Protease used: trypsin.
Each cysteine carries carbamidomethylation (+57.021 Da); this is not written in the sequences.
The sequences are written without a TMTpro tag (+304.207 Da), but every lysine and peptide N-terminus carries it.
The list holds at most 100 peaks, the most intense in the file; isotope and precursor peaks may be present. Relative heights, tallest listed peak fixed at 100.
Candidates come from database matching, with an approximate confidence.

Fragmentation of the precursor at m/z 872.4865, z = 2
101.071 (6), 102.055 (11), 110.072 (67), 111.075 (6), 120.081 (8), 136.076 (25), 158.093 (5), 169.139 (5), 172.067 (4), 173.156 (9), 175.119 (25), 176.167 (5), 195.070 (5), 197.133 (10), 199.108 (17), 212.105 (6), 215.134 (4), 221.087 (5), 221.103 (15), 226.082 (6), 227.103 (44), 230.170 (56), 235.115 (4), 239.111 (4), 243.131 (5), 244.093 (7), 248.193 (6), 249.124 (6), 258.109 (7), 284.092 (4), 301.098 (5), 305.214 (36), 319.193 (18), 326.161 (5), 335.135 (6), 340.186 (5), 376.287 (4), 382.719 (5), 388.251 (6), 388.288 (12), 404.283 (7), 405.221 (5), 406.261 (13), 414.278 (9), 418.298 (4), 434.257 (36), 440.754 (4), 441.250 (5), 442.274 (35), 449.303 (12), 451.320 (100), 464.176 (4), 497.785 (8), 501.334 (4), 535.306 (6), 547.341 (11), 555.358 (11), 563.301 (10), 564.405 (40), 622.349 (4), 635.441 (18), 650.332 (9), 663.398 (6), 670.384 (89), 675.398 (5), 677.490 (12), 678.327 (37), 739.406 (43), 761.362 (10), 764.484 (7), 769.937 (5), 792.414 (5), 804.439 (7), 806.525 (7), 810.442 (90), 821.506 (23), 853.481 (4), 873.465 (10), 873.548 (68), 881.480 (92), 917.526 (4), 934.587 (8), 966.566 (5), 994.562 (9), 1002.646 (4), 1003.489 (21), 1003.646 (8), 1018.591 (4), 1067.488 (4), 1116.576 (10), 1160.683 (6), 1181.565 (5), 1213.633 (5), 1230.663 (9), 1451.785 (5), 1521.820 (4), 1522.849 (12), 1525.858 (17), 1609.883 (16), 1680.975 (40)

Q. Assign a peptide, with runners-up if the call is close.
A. EEDM[Oxidation]LELLK, 99%

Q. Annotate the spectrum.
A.
| m/z | ion |
|---|---|
| 102.055 | imm(E) |
| 305.214 | intact tag |
| 406.261 | a1 |
| 434.257 | b1 |
| 451.320 | y1 |
| 535.306 | a2 |
| 563.301 | b2 |
| 564.405 | y2 |
| 650.332 | a3 |
| 677.490 | y3 |
| 678.327 | b3 |
| 761.362 | b4-CH4SO |
| 806.525 | y4 |
| 1002.646 | y6-CH4SO |
| 1003.489 | b6-CH4SO |
| 1067.488 | b6 |
| 1116.576 | b7-CH4SO |

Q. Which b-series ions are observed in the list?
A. b1, b2, b3 and b6.

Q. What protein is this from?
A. General transcription factor IIE subunit 1 (GTF2E1, P29083), residues 45 to 53.

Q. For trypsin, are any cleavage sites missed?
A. None present.